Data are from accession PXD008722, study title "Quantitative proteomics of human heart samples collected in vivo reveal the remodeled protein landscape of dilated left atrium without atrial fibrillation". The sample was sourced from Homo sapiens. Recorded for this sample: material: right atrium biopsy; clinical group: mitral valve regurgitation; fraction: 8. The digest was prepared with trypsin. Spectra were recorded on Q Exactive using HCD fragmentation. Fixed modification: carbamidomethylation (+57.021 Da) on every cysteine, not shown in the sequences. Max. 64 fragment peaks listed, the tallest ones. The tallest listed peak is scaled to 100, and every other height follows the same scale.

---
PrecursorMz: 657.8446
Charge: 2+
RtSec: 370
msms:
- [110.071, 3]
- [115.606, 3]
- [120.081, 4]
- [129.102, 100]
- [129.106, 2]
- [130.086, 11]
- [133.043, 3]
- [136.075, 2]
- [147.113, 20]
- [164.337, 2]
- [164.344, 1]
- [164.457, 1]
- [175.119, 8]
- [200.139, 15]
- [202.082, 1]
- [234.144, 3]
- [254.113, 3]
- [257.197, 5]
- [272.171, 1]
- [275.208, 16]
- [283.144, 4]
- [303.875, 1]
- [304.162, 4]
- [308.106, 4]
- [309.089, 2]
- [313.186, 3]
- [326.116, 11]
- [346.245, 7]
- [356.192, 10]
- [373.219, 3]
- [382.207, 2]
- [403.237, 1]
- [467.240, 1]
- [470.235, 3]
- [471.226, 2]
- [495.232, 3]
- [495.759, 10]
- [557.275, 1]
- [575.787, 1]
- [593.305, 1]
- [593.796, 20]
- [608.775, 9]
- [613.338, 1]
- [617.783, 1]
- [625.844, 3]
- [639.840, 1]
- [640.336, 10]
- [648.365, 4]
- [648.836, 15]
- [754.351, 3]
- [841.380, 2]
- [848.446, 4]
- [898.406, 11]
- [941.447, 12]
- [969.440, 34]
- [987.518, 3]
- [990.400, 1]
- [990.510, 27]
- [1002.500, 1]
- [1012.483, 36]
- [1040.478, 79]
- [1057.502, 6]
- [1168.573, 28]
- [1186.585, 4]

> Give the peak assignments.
{"129.10": "y1-H2O", "1040.48": "b10", "1012.48": "a10", "969.44": "b9", "1168.57": "b11", "147.11": "y1", "275.21": "y2", "200.14": "int AK", "648.84": "precursor-H2O++", "941.45": "a9", "130.09": "y1-NH3", "898.41": "b8", "346.25": "y3", "257.20": "y2-H2O", "648.37": "y7", "283.14": "a2", "120.08": "Imm-F", "848.45": "y9", "754.35": "b6", "987.52": "y10-NH3", "841.38": "b7", "136.08": "Imm-Y", "467.24": "b3", "575.79": "b11-H2O++"}

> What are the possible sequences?
#1 FYREASSGAAKK - 99%